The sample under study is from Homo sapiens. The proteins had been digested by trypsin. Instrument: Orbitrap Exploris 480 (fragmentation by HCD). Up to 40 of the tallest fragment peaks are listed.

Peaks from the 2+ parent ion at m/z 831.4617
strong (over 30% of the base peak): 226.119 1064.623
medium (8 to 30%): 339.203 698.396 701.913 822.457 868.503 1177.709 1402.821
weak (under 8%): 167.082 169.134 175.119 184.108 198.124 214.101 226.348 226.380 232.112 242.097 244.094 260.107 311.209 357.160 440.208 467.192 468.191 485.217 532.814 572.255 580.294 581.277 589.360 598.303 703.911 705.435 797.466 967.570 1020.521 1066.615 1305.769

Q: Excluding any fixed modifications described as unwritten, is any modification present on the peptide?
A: Nope.

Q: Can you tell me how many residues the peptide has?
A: Residue count: 15.

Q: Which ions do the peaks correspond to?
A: y1+ at 175.119 | internal PQ-CO at 198.124 | internal PQ at 226.119 | a2+ at 232.112 | b2-H2O+ at 242.097 | b2+ at 260.107 | internal PQL at 339.203 | b3+ at 357.160 | b4-NH3+ at 468.191 | b4+ at 485.217 | y10++ at 532.814 | b5-H2O+ at 580.294 | b5-NH3+ at 581.277 | y11++ at 589.360 | b5+ at 598.303 | y6+ at 698.396 | y13++ at 701.913 | y7+ at 797.466 | parent-H2O++ at 822.457 | y8+ at 868.503 | y9+ at 967.570 | y10+ at 1064.623 | y11+ at 1177.709 | y12+ at 1305.769 | y13+ at 1402.821

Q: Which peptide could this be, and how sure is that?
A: QMPQLPVAVPQQGLR (99%)

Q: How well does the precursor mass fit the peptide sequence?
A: m/z calculated: 831.4614. Resulting error: +0.3 ppm.